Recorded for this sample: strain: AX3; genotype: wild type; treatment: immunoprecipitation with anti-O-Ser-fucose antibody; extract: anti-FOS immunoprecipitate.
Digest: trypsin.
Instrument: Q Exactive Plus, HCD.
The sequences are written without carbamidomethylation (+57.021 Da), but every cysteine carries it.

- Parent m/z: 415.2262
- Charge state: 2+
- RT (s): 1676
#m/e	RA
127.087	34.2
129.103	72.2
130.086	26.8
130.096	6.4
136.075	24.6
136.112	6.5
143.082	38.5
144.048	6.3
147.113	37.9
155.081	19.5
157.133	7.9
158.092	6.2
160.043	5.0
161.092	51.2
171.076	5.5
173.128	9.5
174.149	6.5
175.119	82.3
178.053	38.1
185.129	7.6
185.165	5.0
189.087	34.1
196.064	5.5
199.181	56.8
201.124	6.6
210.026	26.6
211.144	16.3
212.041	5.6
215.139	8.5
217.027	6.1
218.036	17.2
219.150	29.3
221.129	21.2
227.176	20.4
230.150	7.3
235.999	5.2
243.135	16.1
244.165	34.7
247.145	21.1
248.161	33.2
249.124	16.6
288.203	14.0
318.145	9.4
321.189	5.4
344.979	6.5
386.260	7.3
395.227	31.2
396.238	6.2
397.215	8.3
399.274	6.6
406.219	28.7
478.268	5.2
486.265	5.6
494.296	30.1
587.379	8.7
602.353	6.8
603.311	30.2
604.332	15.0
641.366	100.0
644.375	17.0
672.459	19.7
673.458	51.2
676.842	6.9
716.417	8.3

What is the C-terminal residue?
Lysine [K].

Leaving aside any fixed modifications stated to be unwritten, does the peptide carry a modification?
No reportable modification.

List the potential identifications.
STFVFTK
Match probability: 95%

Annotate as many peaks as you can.
147.11 y1+; 248.16 y2+; 395.23 y3+; 494.30 y4+; 641.37 y5+; 321.19 y5++; 189.09 b2+; 129.10 y1-H2O+; 130.09 y1-NH3+; 230.15 y2-H2O+; 171.08 b2-H2O+; 318.15 b3-H2O+; 161.09 a2+; 406.22 precursor-H2O++

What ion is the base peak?
m/z 641.366 is assigned as y5+, that is, the last 5 residues (FVFTK), charge 1+.

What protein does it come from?
Dynamin-like protein A (dlpA, Q55F94), residues 375 to 381.

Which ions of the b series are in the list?
b2.